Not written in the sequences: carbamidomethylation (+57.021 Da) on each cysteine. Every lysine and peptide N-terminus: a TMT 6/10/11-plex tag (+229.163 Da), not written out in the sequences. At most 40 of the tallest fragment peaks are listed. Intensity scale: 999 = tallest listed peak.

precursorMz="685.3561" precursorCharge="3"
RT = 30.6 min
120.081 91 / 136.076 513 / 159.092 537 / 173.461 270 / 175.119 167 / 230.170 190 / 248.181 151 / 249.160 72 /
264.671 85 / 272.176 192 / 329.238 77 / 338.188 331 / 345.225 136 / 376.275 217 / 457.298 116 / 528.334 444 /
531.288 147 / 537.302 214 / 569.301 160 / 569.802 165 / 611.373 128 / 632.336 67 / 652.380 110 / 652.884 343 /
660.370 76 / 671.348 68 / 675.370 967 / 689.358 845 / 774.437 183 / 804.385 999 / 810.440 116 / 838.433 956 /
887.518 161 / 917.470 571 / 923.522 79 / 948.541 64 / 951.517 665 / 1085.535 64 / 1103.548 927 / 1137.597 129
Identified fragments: 175.119 [y1 +R] | 345.225 [y3 +GL] | 531.288 [y5 +GE] | 632.336 [y6 +T] | 689.358 [y7 +G] | 804.385 [y8 +D] | 917.470 [y9 +I] | 1103.548 [y10 +W] | 329.238 [b1 +V] | 457.298 [b2 +Q] | 528.334 [b3 +A] | 675.370 [b4 +M(+15.99)] | 838.433 [b5 +Y] | 951.517 [b6 +I] | 1137.597 [b7 +W] | 671.348 [y7-H2O] | 1085.535 [y10-H2O] | 611.373 [b4-CH4SO] | 774.437 [b5-CH4SO] | 887.518 [b6-CH4SO] | 810.440 [a5] | 923.522 [a6] | 136.076 [Imm-Y] | 159.092 [Imm-W] | 230.170 [whole tag]
Hits:
* VQAM(+15.99)YIWIDGTGEGLR (prob. 99%)
Chemical formula: C89[13C]4H145N22[15N]O27S | Theoretical neutral mass: 2053.0506 Da | Precursor error: -2.0 ppm | Backbone bonds with an ion: 13 of 15 | Protein match: Glutamine synthetase (GLUL, P15104) | Organism: Homo sapiens | Observed mass: 2053.046 Da | Order taken from the database: G12-E13, G14-L15

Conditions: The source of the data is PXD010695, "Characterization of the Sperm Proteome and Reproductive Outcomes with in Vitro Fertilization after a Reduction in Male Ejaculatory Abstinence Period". organism=Homo sapiens. Experimental condition: material: sperm from semen; clinical group: normal. Peptides were generated by digestion with trypsin. Spectra were recorded on Orbitrap Fusion using HCD fragmentation.